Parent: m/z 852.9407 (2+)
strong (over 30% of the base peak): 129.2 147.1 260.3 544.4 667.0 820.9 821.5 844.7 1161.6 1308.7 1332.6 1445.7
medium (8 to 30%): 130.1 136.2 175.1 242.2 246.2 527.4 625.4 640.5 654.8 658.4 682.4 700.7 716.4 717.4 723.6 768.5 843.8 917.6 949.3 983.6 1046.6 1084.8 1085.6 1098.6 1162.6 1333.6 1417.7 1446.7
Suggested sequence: RGPCIIYNEDNGIIK
Match probability: 0.99
Also possible: none close
Modifications: none
Mass error: +0.2 ppm
Matched intensity: 57%
Bond coverage: 7 of 14
From protein: Large ribosomal subunit protein uL4 (Rpl4, Q9D8E6)
Organism: Mus musculus
Observed mass: 1703.867 Da
Residues whose order the peaks leave open: R1-I6, Y7-N8, N11-G12
Fragment annotation: 667.0 b12++, 260.3 y2, 1332.6 b12, 1161.6 b10, 147.1 y1, 129.2 a1, 544.4 y5, 1445.7 b13, 1333.6 b12 isotope, 640.5 b6, 1162.6 b10 isotope, 843.8 precursor-H2O++, 136.2 Imm-Y, 1046.6 b9, 1446.7 b13 isotope, 527.4 b5 or y5-NH3, 917.6 b8, 723.6 b13++, 242.2 y2-H2O

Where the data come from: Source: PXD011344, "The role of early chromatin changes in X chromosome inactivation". Species sampled: Mus musculus. Digested with trypsin. Fragmentation by HCD; spectra measured on Orbitrap Fusion. Fragment m/z values are accurate only to about 0.5.